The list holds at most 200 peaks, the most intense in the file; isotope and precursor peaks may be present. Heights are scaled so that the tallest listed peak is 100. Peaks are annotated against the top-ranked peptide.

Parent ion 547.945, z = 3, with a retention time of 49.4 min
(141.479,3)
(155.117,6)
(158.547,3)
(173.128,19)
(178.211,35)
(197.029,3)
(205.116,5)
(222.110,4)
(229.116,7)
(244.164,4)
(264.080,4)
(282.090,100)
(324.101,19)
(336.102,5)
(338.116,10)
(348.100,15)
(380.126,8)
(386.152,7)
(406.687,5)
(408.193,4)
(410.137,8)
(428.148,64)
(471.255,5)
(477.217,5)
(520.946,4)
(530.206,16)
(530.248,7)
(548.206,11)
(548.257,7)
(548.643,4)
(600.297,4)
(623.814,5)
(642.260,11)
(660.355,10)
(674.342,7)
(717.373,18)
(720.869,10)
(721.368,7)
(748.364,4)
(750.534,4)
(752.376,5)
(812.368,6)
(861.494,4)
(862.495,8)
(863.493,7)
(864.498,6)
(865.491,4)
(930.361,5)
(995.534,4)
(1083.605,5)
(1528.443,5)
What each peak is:
y6	660.36
y7	717.37
b3	408.19
b5	642.26
b7	812.37
y2-H2O	229.12
y11-CH4SO	1083.61
b4-H2O	477.22
b7-CH4SO	748.36
Peptide candidates: {"M(+15.99)FLSM(+15.99)LGIGPSKTEV": 0.90}
Molecular formula: C72H120N16O23S2; Monoisotopic mass: 1640.8154 Da; Explained intensity: 13%; Cleavages seen: 5 of 14; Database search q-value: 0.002; Protein match: Uncharacterized protein (MSMEI_5730, I7GFU6); Organism: Mycolicibacterium smegmatis; Neutral mass: 1640.813 Da; Order taken from the database: M1-L3, S4-M5, L6-G7, P10-V15

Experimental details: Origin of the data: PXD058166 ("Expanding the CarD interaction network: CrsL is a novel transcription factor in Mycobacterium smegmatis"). Sample source (organism): Mycolicibacterium smegmatis. Conditions of this sample: material: cells; genotype: CarD-FLAG; treatment: anhydrotetracycline induction; dose: 1 ng/mL anhydrotetracycline; time: stationary phase (24 h); medium: Middlebrook 7H9 with 0.2% glycerol and 0.05% Tween 80; extract: anti-FLAG immunoprecipitation eluate. The digestion used trypsin. Instrument used: Orbitrap Fusion Lumos. Fragmentation used: HCD.